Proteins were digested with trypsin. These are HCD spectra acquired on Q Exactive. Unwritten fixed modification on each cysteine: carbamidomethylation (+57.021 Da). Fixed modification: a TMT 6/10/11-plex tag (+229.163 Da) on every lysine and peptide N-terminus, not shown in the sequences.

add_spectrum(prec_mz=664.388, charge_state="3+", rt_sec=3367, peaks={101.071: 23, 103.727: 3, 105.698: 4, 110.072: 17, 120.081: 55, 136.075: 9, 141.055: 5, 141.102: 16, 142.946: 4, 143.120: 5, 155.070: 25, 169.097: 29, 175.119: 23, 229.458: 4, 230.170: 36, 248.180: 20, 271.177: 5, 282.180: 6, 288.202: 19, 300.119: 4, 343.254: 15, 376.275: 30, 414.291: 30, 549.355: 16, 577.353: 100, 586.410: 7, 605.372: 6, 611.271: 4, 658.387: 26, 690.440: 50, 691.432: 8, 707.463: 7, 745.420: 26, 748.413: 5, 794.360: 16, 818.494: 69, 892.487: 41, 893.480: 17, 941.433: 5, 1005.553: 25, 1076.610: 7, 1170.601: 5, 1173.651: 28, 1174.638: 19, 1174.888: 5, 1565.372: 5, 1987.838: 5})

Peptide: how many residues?
Residues: 16.

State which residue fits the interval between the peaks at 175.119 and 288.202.
It works out to 113.083, which fits leucine or isoleucine (L/I) (residue mass 113.084).

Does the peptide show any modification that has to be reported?
No.

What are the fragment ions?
{"577.353": "b3", "818.494": "b5", "120.081": "imm. F", "690.440": "b4", "892.487": "y8", "230.170": "whole tag", "414.291": "b2", "169.097": "PA internal", "1173.651": "y11", "745.420": "y7", "658.387": "y6", "175.119": "y1", "101.071": "imm. Q", "288.202": "y2", "141.102": "PA-CO internal", "549.355": "a3", "343.254": "b1", "136.075": "imm. Y", "1076.610": "y10", "282.180": "PAL internal", "271.177": "y2-NH3"}

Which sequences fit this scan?
LAYLQPALFSGLAELR
Estimated confidence: firm

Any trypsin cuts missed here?
No missed sites.

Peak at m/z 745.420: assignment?
m/z 745.420 is assigned as y7, that is, the last 7 residues (SGLAELR), charge 1+.

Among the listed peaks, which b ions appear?
b1, b2, b3, b4 and b5.